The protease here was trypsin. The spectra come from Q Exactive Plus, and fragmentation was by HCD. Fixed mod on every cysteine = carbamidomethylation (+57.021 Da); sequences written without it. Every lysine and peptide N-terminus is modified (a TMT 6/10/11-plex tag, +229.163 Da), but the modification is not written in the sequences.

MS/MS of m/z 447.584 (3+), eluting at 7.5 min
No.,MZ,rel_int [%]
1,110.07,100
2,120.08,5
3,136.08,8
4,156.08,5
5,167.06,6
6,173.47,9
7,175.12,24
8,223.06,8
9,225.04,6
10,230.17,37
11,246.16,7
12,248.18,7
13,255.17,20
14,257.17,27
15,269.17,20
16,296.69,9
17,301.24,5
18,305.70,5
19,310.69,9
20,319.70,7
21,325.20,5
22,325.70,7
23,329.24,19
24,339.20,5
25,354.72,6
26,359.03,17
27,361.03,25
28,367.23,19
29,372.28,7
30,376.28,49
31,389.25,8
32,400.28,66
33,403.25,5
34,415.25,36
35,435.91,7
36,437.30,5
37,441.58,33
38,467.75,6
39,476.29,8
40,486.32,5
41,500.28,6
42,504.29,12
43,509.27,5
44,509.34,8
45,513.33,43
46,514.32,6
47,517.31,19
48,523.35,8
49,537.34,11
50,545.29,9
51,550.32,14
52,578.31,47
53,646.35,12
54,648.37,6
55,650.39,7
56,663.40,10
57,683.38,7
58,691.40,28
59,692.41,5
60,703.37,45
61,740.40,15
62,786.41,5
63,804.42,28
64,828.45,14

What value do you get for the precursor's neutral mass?
With 1.00728 as the proton mass, (m/z − 1.00728) × 3 = 1339.730 Da.

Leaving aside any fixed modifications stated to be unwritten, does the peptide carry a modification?
The answer is no.

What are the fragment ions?
175.12 y1 +R, 389.25 y3 +TI, 517.31 y4 +Q, 646.35 y5 +E, 703.37 y6 +G, 804.42 y7 +T, 329.24 b1 +V, 400.28 b2 +A, 537.34 b3 +H, 269.17 b3 2+, 319.70 b4 2+ +T, 500.28 y4-NH3, 786.41 y7-H2O, 310.69 b4-H2O 2+, 339.20 b5-H2O 2+, 467.75 b7-H2O 2+, 301.24 a1, 372.28 a2, 509.34 a3, 441.58 parent-H2O 3+, 110.07 Imm-H, 230.17 tag ion

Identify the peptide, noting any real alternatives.
VAHTGEQTIR [high, 90%]

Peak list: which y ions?
y1, y3, y4, y5, y6 and y7.

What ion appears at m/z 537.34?
You are looking at b3 at m/z 537.34, which corresponds to the first 3 residues (VAH), charge 1+.